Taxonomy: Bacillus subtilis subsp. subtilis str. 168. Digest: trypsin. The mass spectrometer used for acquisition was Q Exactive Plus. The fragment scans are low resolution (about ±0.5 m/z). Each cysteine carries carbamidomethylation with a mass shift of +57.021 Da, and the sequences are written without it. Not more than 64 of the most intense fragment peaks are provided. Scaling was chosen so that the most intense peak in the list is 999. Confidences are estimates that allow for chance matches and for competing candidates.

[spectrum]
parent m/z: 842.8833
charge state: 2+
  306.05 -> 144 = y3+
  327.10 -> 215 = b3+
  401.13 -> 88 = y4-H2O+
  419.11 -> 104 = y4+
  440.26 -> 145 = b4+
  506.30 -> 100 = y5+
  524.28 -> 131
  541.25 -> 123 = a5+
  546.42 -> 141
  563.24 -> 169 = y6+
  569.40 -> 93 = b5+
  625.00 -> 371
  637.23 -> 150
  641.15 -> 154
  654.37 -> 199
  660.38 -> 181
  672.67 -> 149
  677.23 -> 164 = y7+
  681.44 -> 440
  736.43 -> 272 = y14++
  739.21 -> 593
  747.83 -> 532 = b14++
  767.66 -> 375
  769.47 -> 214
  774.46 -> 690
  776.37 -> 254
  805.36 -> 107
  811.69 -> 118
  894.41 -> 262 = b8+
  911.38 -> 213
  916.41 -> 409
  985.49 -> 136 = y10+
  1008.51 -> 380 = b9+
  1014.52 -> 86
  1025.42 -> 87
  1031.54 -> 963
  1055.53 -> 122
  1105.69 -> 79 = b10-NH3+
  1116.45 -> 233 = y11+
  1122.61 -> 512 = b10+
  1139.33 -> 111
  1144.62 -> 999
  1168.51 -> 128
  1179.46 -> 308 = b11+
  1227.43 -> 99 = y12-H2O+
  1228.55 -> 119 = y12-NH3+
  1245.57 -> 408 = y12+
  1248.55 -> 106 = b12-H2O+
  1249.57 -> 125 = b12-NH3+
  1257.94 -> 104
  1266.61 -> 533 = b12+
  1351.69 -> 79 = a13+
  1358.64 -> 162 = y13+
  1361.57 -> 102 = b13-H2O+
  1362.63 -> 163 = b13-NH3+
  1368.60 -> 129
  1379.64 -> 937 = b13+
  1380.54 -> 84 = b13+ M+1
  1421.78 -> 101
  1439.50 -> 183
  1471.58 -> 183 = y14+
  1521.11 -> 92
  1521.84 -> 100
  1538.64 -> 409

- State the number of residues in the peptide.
  Peptide length = 16 residues.

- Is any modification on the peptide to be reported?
  Nope.

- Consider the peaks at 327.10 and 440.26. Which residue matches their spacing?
  The spacing of 113.16 matches leucine or isoleucine (L/I), whose residue mass is 113.08.

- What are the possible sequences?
  NVLIEMHGNNGSIDGD (very high)

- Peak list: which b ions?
  b3, b4, b5, b8, b9, b10, b11, b12, b13 and b14.